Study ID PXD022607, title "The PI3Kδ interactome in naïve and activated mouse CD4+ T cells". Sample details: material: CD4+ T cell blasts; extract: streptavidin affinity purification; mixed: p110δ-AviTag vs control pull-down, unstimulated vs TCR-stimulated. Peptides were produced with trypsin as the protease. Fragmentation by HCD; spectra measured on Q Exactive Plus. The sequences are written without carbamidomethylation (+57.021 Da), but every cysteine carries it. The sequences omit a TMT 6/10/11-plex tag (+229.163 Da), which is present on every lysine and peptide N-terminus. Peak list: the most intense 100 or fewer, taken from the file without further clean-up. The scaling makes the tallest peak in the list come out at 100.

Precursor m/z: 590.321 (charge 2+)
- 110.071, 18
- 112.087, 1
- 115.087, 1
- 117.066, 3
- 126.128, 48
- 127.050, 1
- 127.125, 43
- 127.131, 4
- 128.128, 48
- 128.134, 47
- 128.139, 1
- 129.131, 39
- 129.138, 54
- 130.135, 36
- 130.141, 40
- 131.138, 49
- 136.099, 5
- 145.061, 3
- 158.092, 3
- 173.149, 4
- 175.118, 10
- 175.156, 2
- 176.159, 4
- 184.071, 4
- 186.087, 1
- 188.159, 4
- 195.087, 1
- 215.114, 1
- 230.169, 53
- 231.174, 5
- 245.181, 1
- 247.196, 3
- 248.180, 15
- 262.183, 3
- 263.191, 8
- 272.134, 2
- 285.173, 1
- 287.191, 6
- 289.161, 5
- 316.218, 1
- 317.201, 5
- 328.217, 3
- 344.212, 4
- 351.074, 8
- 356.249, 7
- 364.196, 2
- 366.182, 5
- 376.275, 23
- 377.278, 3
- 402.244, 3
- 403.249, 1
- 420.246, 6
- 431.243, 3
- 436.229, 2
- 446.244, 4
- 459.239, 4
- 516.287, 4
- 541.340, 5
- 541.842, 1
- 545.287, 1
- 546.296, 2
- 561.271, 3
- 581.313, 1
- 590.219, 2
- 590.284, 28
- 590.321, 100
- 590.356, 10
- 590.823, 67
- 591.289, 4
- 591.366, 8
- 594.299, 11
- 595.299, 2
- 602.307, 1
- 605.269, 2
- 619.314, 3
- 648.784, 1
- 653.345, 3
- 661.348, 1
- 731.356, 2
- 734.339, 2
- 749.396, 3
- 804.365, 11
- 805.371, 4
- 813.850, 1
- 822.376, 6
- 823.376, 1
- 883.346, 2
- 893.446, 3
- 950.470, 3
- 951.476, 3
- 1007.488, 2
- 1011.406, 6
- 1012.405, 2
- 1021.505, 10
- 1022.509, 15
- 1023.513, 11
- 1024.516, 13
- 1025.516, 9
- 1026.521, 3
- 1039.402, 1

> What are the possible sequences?
GGSGGGSDK, 99%

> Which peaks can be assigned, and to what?
126.128	reporter ion
127.125	reporter ion
127.131	reporter ion
128.128	reporter ion
128.134	reporter ion
128.139	reporter ion
129.131	reporter ion
129.138	reporter ion
130.135	reporter ion
130.141	reporter ion
131.138	reporter ion
230.169	cleaved tag
231.174	cleaved tag isotope
287.191	b1
316.218	a2
344.212	b2
376.275	y1
377.278	y1 isotope
431.243	b3
545.287	b5
581.313	precursor-H2O 2+
590.321	precursor 2+
590.823	precursor 2+ isotope
602.307	b6
749.396	y6
804.365	b8
805.371	b8 isotope
893.446	y8

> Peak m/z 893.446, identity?
m/z 893.446: y8, the last 8 residues (GSGGGSDK), charge 1+.

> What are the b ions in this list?
b1, b2, b3, b5, b6 and b8.

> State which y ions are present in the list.
y1, y6 and y8.

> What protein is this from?
RNA-binding protein FXR2 (Fxr2, Q9WVR4), residues 400 to 408.